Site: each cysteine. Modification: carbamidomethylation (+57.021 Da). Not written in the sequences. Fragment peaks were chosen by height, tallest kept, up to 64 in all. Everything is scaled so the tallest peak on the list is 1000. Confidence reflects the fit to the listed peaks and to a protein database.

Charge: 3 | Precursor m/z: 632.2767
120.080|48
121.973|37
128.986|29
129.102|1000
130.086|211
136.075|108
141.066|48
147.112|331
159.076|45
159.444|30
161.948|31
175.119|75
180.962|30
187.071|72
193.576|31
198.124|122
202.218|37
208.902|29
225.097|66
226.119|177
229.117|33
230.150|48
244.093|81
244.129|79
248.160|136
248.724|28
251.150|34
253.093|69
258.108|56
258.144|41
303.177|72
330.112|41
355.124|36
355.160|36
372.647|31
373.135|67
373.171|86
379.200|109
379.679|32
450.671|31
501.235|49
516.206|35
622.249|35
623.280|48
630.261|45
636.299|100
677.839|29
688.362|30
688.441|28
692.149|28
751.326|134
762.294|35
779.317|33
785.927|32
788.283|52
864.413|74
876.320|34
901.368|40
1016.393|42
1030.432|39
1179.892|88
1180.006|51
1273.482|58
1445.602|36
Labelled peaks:
147.112 y1
248.160 y2
379.200 y3
636.299 y6
751.326 y7
864.413 y8
501.235 y9^2
244.129 b2
373.171 b3
779.317 b6
516.206 b8^2
630.261 b10^2
129.102 y1-H2O
130.086 y1-NH3
230.150 y2-H2O
226.119 b2-H2O
355.160 b3-H2O
762.294 b6-NH3
258.108 DAA internal
355.124 EDQ-H2O internal
373.135 EDQ internal
136.075 Y immonium
Candidate: N[Deamidated]KEDQYDHLDAADMTK
Certainty: 98%
Also possible: none close
Theoretical neutral mass: 1893.8051 Da | Precursor error: +1.7 ppm | Explained intensity: 61% | Bond coverage: 10 of 15 | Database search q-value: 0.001 | Measured neutral mass: 1893.808 Da | Order not shown by the fragments: N1-K2, D4-Y6, A11-D13

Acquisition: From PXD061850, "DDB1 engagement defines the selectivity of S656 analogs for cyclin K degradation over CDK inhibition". Sample organism: Homo sapiens. The peptides come from proteins digested with trypsin. Mass spectrometer Q Exactive HF, fragmentation HCD.